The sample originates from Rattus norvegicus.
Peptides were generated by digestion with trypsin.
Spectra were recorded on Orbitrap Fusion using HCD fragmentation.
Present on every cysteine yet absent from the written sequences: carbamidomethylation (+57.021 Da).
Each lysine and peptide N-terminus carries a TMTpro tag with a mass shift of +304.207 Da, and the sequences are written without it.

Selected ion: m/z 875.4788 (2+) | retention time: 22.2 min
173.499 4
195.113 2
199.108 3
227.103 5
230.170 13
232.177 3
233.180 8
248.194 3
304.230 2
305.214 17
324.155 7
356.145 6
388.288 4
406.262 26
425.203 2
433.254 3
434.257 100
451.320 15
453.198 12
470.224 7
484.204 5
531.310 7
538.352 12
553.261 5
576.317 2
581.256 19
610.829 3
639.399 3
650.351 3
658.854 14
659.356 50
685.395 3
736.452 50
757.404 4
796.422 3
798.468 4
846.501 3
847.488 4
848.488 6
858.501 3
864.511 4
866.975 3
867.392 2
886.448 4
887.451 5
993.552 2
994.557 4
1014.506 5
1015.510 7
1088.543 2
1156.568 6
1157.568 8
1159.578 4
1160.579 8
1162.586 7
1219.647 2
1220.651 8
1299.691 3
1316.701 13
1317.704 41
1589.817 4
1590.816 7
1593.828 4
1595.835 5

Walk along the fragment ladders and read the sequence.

The neutral mass is 1748.943 Da for the 2+ precursor at m/z 875.4788.

From the C-terminus, the y series, with water plus one proton (19.018) as its origin:
y1 451.320: +432.302 = K(+304.21)
y2 538.352: +87.032 = S
y3 639.399: +101.047 = T
y4 736.452: +97.053 = P
y5 864.511: +128.059 = Q
y6 993.552: +129.041 = E
y8 1219.647: +226.095 = a gap consistent with E + P
y9 1316.701: +97.054 = P
Whole peptide (MH+) minus the last y ion: 433.25 = E with the terminal +304.21

The b-ion series, read from the N-terminus, with a start of 1.007 (one proton):
b1 434.257: +433.250 = E with the terminal +304.21
b2 531.310: +97.053 = P
b4 757.404: +226.094 = a gap consistent with E + P
b5 886.448: +129.044 = E
b6 1014.506: +128.058 = Q

So far the sequence reads EP[226.094 Da]EQPTSK, with masses in place of the unread parts.

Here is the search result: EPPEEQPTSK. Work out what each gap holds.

PE weighs 226.095, for the gap of 226.094.
Total: 1748.944 Da calculated, 1748.943 Da from the precursor.

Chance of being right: 0.99
Peak labels: y1 451.320; y2 538.352; y3 639.399; y4 736.452; y5 864.511; y6 993.552; y8 1219.647; y9 1316.701; y9++ 658.854; b1 434.257; b2 531.310; b4 757.404; b5 886.448; b6 1014.506; y5-H2O 846.501; y5-NH3 847.488; a1 406.262; internal PP 195.113; internal PT 199.108; internal PE 227.103; internal PPE 324.155; internal PEE 356.145; internal PPEE 453.198; internal PEEQ 484.204; internal PPEEQ 581.256; tag ion 305.214